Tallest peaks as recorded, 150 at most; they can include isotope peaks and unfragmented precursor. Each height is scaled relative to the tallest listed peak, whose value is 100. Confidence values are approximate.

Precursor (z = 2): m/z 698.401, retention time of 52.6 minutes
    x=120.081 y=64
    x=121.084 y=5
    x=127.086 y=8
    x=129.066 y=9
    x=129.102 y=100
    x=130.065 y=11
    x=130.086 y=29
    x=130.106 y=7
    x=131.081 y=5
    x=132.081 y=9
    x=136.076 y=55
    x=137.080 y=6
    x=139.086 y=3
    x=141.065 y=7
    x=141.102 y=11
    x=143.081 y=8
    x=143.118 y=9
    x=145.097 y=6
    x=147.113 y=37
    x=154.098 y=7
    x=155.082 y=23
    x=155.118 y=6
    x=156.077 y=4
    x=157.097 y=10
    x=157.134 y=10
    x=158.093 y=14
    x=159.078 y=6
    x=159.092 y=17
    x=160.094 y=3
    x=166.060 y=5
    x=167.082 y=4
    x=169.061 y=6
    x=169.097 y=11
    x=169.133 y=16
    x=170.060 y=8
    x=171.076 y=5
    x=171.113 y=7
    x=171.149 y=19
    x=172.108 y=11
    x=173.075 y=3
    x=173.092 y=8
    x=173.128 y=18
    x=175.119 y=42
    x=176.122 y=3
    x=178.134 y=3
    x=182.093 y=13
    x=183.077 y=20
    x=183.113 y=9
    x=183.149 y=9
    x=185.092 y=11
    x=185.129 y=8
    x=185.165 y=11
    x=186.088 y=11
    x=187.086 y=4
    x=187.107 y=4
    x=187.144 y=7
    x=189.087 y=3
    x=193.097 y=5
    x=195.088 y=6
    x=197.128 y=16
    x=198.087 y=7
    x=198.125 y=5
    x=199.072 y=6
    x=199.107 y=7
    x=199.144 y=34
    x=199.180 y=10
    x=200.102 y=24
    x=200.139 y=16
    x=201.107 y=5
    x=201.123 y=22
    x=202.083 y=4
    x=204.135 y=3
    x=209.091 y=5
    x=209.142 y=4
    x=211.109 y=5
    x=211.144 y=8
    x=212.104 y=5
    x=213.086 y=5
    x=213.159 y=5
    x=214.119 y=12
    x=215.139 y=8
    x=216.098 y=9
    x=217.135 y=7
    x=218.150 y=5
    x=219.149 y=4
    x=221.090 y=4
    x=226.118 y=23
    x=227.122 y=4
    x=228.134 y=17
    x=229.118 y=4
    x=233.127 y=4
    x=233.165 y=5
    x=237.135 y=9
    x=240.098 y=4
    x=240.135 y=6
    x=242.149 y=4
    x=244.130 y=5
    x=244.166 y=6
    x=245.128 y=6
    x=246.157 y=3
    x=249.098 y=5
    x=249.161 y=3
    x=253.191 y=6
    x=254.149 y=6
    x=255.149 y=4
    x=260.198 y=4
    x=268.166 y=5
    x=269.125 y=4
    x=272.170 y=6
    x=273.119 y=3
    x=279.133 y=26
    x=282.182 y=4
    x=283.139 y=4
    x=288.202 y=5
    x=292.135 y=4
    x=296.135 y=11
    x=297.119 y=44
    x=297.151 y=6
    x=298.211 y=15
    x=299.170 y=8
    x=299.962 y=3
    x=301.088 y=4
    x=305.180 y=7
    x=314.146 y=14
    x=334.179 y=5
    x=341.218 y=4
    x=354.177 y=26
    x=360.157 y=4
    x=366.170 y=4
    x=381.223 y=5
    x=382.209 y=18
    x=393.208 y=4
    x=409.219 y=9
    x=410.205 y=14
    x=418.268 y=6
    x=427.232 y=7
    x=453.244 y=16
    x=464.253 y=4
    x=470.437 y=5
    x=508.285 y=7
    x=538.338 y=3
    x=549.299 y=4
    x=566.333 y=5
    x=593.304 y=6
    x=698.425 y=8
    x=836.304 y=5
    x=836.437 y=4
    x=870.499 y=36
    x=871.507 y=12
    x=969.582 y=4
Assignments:
ion	m/z
y1 +K	147.113
y2 +A	218.150
y3 +S	305.180
y4 +L	418.268
y8	870.499
y9 +V	969.582
b2 +QA	200.102
b3 +N	314.146
b4 +L	427.232
y1-H2O	129.102
y1-NH3	130.086
y2-H2O	200.139
y2-NH3	201.123
b2-H2O	182.093
b2-NH3	183.077
b3-H2O	296.135
b3-NH3	297.119
b4-H2O	409.219
b4-NH3	410.205
b5-H2O	508.285
a2	172.108
internal ANL	299.170
internal QVL	341.218
internal PQQ	354.177
internal VPQQ	453.244
internal PQQVL	566.333
y1-H2O 13C	130.106
b2 13C	201.107
y8 13C	871.507
Match: QANLVPQQVLSAK, near certain, 99%
Monoisotopic mass: 1394.7882 Da | Share of listed intensity explained: 33% | Cleavages seen: 8 of 12 | Precursor neutral mass: 1394.787 Da

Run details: Recorded for this sample: organism: wastewater treatment plant microbial community; extract: total protein, tryptic peptides. The digest was prepared with trypsin. Fragmentation was carried out by HCD, with Q Exactive Plus as the instrument.